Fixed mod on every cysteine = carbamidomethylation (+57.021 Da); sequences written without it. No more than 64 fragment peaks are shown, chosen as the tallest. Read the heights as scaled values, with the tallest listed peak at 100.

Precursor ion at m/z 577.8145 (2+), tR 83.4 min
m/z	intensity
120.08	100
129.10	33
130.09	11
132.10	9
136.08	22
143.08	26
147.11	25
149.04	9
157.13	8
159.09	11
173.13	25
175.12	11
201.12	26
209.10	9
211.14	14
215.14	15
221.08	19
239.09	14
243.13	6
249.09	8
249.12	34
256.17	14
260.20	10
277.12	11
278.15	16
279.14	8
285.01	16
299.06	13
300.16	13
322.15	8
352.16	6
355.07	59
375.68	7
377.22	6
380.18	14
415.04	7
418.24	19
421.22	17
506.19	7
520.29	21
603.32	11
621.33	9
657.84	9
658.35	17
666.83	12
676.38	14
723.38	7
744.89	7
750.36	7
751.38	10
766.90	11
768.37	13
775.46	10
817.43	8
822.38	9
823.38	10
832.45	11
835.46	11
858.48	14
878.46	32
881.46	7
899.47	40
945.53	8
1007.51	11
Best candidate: AALPSHVVTM[+15.9949]L, probability 0.99
Modified residues: oxidation on M10
Molecular formula: C51H87N13O15S
Cleavages seen: 6 of 10
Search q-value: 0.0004
Specificity: one end was not made by the enzyme
Residues the ladder does not order: P4-V7
Interpreted peaks:
120.08	100	?
129.10	33	?
130.09	11	?
132.10	9	y(1)
136.08	22	?
143.08	26	b(2)
147.11	25	?
149.04	9	?
157.13	8	?
159.09	11	?
173.13	25	?
175.12	11	?
201.12	26	?
209.10	9	?
211.14	14	?
215.14	15	y(2)-CH4SO
221.08	19	?
239.09	14	?
243.13	6	?
249.09	8	?
249.12	34	?
256.17	14	b(3)
260.20	10	?
277.12	11	?
278.15	16	?
279.14	8	y(2)
285.01	16	?
299.06	13	?
300.16	13	?
322.15	8	?
352.16	6	?
355.07	59	?
375.68	7	?
377.22	6	?
380.18	14	y(3)
415.04	7	?
418.24	19	?
421.22	17	?
506.19	7	?
520.29	21	?
603.32	11	?
621.33	9	?
657.84	9	?
658.35	17	?
666.83	12	?
676.38	14	b(7)
723.38	7	?
744.89	7	?
750.36	7	?
751.38	10	?
766.90	11	?
768.37	13	?
775.46	10	b(8)
817.43	8	?
822.38	9	?
823.38	10	?
832.45	11	?
835.46	11	y(8)-CH4SO
858.48	14	b(9)-H2O
878.46	32	?
881.46	7	y(8)-H2O
899.47	40	y(8)
945.53	8	?
1007.51	11	?

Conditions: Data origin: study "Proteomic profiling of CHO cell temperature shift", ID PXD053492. Species sampled: Cricetulus griseus. The sample: strain: CHO-K1 (monoclonal antibody producing); material: cells; medium: SFM-II; treatment: 37 °C (no shift). The proteins underwent trypsin digestion. The measurements used Orbitrap Eclipse as the mass spectrometer and HCD for fragmentation.